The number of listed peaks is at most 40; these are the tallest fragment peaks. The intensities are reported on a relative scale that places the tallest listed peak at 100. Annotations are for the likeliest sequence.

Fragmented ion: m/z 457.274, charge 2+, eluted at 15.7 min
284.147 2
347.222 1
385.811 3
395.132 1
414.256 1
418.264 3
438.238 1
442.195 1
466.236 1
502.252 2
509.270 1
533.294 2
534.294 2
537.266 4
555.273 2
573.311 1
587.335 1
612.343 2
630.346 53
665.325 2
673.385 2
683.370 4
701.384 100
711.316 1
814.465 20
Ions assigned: 347.22: y3 +SLK | 418.26: y4 +A | 533.29: y5 +D | 630.35: y6 +P | 701.38: y7 +A | 814.47: y8 +I | 612.34: y6-H2O | 683.37: y7-H2O
Best match: VIAPDASLK
Est. probability: 0.99
Alternatives: nothing close
Monoisotopic mass: 912.5280 Da | Intensity explained: 87% | Backbone bonds with an ion: 6 of 8 | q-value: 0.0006 | Measured neutral mass: 912.533 Da

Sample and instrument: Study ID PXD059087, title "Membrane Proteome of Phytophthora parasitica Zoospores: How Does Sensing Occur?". Sample species: Phytophthora nicotianae. Protease: trypsin. Instrument: timsTOF Pro.